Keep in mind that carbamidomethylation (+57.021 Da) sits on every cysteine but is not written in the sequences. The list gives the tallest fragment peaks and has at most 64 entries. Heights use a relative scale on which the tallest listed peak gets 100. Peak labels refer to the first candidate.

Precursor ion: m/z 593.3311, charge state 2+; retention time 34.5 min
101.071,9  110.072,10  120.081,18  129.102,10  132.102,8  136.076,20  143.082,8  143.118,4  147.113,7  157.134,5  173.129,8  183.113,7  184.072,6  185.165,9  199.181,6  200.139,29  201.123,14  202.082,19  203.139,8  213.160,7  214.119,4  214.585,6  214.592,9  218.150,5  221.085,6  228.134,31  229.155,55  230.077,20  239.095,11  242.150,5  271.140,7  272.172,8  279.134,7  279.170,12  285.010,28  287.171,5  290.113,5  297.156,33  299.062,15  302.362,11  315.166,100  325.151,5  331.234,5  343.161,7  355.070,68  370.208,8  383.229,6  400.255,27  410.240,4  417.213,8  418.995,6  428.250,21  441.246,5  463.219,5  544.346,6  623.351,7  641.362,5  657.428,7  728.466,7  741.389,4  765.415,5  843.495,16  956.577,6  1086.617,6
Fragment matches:
y1-H2O 129.10
y1 147.11
y2-H2O 200.14
y2-NH3 201.12
a2 202.08
y2 218.15
b2 230.08
a3 315.17
b3-H2O 325.15
y3 331.23
b3 343.16
y5 544.35
y6 657.43
y7 728.47
y8 843.50
y9 956.58
Candidate sequences:
1) NDLDALNVIAK (0.99)
Monoisotopic mass: 1184.6401 Da | Precursor error: +6.4 ppm | Bonds covered: 8 of 10 | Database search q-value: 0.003 | Precursor neutral mass: 1184.648 Da | Cleavage: one end was not made by the enzyme

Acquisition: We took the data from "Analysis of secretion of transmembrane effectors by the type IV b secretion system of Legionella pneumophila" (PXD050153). Derived from Legionella pneumophila. enzyme=trypsin. Instrument used: Q Exactive. Fragmentation used: HCD.